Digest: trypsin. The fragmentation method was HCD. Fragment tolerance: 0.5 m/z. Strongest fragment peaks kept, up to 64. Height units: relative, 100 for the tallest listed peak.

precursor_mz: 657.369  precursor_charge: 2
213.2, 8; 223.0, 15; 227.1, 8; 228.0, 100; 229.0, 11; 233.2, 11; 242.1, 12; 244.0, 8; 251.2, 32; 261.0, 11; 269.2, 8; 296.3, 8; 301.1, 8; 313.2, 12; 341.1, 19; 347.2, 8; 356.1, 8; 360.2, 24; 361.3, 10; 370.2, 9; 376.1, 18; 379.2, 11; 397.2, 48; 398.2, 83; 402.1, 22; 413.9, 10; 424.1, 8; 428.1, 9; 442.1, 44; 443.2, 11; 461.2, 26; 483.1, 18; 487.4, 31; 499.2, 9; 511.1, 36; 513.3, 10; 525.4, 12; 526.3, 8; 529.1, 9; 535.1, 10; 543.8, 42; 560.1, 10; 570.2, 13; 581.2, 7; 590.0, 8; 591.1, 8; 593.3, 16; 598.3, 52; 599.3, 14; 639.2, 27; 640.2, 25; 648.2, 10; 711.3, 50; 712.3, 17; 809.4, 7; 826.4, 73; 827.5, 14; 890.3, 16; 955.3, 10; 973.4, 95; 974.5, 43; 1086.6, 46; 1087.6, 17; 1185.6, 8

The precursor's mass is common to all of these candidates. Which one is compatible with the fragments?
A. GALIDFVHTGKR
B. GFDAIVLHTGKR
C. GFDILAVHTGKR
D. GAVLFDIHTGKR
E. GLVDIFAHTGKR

Candidate D.

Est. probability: 99%
Fragment assignments: 228.0 = b3, 313.2 = a4, 341.1 = b4, 356.1 = y6^2+, 360.2 = y3, 413.9 = y7^2+, 461.2 = y4, 487.4 = y8^2+, 543.8 = y9^2+, 581.2 = y5-NH3, 593.3 = y10^2+, 598.3 = y5, 599.3 = y5 isotope, 648.2 = precursor-H2O^2+, 711.3 = y6, 712.3 = y6 isotope, 809.4 = y7-NH3, 826.4 = y7, 827.5 = y7 isotope, 973.4 = y8, 974.5 = y8 isotope, 1086.6 = y9, 1087.6 = y9 isotope, 1185.6 = y10